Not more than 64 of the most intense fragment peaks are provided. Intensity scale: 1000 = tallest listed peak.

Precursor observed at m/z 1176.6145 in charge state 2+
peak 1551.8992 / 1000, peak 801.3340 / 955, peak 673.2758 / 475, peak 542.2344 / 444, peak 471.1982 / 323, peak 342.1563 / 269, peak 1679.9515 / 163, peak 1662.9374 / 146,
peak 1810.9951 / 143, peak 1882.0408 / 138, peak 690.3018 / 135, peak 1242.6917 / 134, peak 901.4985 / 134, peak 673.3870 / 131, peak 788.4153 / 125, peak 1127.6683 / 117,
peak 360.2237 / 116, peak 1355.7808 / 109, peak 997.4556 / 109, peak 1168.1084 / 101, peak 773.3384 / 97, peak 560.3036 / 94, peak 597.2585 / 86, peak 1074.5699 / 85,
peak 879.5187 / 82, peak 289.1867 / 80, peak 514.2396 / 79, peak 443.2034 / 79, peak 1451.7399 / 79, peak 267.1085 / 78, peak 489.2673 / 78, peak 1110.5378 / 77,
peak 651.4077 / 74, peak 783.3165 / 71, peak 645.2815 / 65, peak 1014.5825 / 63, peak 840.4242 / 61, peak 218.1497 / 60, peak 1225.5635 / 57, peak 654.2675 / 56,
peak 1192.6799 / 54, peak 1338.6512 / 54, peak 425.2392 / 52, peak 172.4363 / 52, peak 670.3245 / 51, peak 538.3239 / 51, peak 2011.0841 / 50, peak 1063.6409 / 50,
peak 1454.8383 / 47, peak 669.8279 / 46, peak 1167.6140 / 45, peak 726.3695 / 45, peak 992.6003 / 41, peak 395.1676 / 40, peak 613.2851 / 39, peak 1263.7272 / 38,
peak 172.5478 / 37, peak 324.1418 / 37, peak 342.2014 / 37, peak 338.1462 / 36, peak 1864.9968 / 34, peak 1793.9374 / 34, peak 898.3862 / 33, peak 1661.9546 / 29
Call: FGHEAMQPVIDLIIDLAEAAAK - 99%
Theoretical neutral mass: 2351.2195 Da | Mass error: -2.2 ppm | Intensity explained: 91% | Bonds covered: 19 of 21 | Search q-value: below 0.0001 | Protein: Polyribonucleotide nucleotidyltransferase (pnp, A1B5P9) | Position in protein: 213-234 | Organism: Paracoccus denitrificans | Neutral mass: 2351.214 Da
Peak labels:
| m/z | ion |
|---|---|
| 218.1497 | y2 |
| 267.1085 | int. HE |
| 289.1867 | y3 |
| 324.1418 | b3-H2O |
| 338.1462 | int. HEA |
| 342.1563 | b3 |
| 342.2014 | int. IDL |
| 360.2237 | y4 |
| 395.1676 | int. GHEA |
| 425.2392 | int. PVID |
| 443.2034 | a4 |
| 471.1982 | b4 |
| 489.2673 | y5 |
| 514.2396 | a5 |
| 538.3239 | int. PVIDL |
| 542.2344 | b5 |
| 560.3036 | y6 |
| 613.2851 | b11^2 |
| 645.2815 | a6 |
| 651.4077 | int. PVIDLI |
| 669.8279 | b12^2 |
| 670.3245 | b12^2 iso1 |
| 673.2758 | b6 |
| 673.3870 | y7 |
| 726.3695 | b13^2 |
| 773.3384 | a7 |
| 783.3165 | b7-H2O |
| 788.4153 | y8 |
| 801.3340 | b7 |
| 840.4242 | b15^2 |
| 898.3862 | b8 |
| 901.4985 | y9 |
| 997.4556 | b9 |
| 1014.5825 | y10 |
| 1074.5699 | y20^2 |
| 1110.5378 | b10 |
| 1127.6683 | y11 |
| 1167.6140 | p-H2O^2 |
| 1168.1084 | p-NH3^2 |
| 1225.5635 | b11 |
| 1242.6917 | y12 |
| 1338.6512 | b12 |
| 1355.7808 | y13 |
| 1451.7399 | b13 |
| 1454.8383 | y14 |
| 1551.8992 | y15 |
| 1661.9546 | y16-H2O |
| 1662.9374 | y16-NH3 |
| 1679.9515 | y16 |
| 1810.9951 | y17 |
| 1864.9968 | y18-NH3 |
| 1882.0408 | y18 |
| 2011.0841 | y19 |

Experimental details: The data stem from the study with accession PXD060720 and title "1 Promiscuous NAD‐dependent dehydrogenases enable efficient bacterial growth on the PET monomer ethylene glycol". The sample was sourced from Paracoccus denitrificans SD1. Sample conditions: material: cells. The digesting enzyme was trypsin. Spectra were recorded on Orbitrap Exploris 480 using HCD fragmentation.